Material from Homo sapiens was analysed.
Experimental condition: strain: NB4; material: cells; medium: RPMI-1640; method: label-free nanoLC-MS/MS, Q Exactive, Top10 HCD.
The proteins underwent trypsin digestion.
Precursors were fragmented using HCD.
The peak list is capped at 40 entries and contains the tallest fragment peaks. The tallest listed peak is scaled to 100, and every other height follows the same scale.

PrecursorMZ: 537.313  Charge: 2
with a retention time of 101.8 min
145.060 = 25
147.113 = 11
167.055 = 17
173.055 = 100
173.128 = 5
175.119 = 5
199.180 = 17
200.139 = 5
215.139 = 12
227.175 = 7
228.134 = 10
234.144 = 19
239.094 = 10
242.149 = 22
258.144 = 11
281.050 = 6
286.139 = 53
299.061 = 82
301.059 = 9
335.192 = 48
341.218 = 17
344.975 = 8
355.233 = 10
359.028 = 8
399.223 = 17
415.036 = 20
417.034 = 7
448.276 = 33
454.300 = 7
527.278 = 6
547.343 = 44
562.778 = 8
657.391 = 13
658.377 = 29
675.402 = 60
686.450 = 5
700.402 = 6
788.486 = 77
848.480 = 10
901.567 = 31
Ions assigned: 173.055 b1; 788.486 y7; 675.402 y6; 286.139 b2; 335.192 y3; 547.343 y5; 448.276 y4; 901.567 y8; 658.377 y6-NH3; 145.060 a1; 242.149 int. LQ; 234.144 y2; 399.223 b3; 199.180 int. IL-CO; 341.218 int. LQV; 657.391 y6-H2O; 215.139 int. IT; 147.113 y1; 258.144 a2; 228.134 int. QV; 355.233 int. ILQ; 454.300 int. ILQV; 227.175 int. IL; 527.278 b4; 200.139 int. QV-CO
Possible identities:
  [Carbamyl]-EILQVITSK, firm
Modified residues: carbamylation on the N-terminus; Chemical formula: C47H84N12O16; Calculated mass: 1072.6128 Da; Explained intensity: 77%; Cleavages seen: 8 of 8; Source protein: ATPase family gene 2 protein homolog B (AFG2B, Q9BVQ7); Position in protein: 376-384